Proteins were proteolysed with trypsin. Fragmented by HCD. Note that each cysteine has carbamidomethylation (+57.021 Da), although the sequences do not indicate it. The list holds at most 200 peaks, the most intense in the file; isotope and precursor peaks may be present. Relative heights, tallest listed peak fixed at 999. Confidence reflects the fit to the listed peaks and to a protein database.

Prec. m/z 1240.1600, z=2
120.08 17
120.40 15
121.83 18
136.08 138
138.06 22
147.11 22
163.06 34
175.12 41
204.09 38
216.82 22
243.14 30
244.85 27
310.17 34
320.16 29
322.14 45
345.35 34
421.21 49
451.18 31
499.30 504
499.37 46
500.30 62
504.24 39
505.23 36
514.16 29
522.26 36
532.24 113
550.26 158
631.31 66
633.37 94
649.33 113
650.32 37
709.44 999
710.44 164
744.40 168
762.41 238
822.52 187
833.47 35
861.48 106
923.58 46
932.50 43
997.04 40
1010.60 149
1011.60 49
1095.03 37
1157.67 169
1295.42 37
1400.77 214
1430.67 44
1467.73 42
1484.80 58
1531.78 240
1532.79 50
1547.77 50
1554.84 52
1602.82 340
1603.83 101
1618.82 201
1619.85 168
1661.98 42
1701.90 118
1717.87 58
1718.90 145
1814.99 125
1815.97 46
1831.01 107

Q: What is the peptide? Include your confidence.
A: EVTGYVLVAM[+15.9949]NEFSTLPLPNLR
Probability correct: 0.90
Close rivals: n/a

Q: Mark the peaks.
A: immonium F 120.08 | immonium Y 136.08 | y1 175.12 | int GYV 320.16 | int TGY 322.14 | int VTGY 421.21 | y4 499.30 | y4 iso1 500.30 | a5 522.26 | b5-H2O 532.24 | b5 550.26 | b6-H2O 631.31 | b6 649.33 | y6 709.44 | y6 iso1 710.44 | b7-H2O 744.40 | b7 762.41 | y7 822.52 | b8 861.48 | y8 923.58 | b9 932.50 | y9 1010.60 | y9 iso1 1011.60 | y10 1157.67 | y12 1400.77 | y13 1547.77 | y14-CH4SO 1554.84 | y14 1618.82 | y15 1717.87 | y16 1831.01